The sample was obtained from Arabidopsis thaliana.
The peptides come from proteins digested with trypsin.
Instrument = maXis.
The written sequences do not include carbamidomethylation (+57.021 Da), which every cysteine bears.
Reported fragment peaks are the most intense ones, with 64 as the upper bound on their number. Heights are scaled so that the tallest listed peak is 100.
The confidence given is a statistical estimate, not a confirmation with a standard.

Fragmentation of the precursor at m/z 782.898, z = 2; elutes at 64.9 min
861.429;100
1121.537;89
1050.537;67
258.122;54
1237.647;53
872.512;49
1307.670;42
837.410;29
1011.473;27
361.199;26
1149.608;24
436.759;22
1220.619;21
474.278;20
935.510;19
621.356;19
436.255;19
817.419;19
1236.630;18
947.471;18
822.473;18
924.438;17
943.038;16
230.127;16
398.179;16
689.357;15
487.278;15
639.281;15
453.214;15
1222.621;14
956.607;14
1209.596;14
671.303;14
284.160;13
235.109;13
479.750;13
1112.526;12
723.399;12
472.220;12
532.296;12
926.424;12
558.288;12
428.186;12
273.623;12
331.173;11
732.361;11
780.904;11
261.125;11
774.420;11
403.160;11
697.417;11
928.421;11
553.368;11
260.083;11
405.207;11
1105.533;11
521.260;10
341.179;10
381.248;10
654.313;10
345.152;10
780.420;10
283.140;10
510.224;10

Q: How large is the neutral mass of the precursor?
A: A neutral mass of 1563.781 Da follows from (m/z − 1.00728) × 2.

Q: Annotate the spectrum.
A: y2 +WR at 361.20, y3 +L at 474.28, y4 +F at 621.36, y7 +NSL at 935.51, y8 +D at 1050.54, y9 +V at 1149.61, y10 +S at 1236.63, y11 +A at 1307.67, b2 +AW at 258.12, b4-H2O at 398.18, b9-H2O at 926.42, a2 at 230.13

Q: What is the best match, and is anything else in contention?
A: AWASVDNSLFLWR 99%

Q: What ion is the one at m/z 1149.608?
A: The annotation at m/z 1149.608 is y9, which stands for the last 9 residues (VDNSLFLWR), charge 1+.